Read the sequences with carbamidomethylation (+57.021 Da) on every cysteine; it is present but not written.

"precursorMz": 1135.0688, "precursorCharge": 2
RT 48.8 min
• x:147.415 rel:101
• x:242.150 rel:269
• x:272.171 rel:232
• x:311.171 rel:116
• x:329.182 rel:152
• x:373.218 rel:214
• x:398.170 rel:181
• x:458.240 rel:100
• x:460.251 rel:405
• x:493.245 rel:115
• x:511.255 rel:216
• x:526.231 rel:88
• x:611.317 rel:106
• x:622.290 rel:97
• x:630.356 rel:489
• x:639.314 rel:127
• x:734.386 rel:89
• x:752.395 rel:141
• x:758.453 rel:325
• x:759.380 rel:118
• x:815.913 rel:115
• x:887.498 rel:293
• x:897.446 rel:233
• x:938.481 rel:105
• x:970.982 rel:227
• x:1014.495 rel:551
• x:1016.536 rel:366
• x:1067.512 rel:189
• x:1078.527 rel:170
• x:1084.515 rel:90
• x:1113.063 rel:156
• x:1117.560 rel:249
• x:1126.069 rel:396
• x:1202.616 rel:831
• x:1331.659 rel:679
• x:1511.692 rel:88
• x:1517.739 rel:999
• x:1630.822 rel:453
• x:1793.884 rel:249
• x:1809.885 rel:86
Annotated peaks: [(272.171, "y2+"), (373.218, "y3+"), (460.251, "y4+"), (630.356, "y6+"), (758.453, "y7+"), (887.498, "y8+"), (1016.536, "y9+"), (1202.616, "y10+"), (1331.659, "y11+"), (1517.739, "y12+"), (759.380, "y12++"), (1630.822, "y13+"), (815.913, "y13++"), (1793.884, "y14+"), (897.446, "y14++"), (970.982, "y15++"), (1014.495, "y16++"), (1078.527, "y17++"), (242.150, "b2+"), (329.182, "b3+"), (639.314, "b5+"), (752.395, "b6+"), (938.481, "b7+"), (1067.512, "b8+"), (1511.692, "b11+"), (1809.885, "b14+"), (311.171, "b3-H2O+"), (458.240, "b4-H2O+"), (622.290, "b5-NH3+"), (734.386, "b6-H2O+"), (611.317, "a5+"), (1126.069, "prec-H2O++"), (398.170, "internal SFY"), (511.255, "internal SFYL"), (526.231, "internal QSFY")]
Shortlist:
1. LQSFYLWEWEEKGISTPR [very high]
Modifications: none
Formula: C107H153N25O30
Calculated monoisotopic mass: 2268.1215 Da
Neutral mass: 2268.123 Da
Order taken from the database: G13-I14, P17-R18

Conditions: Recorded for this sample: run type: standard. Frag. method: HCD. The sample consists of synthetic peptides.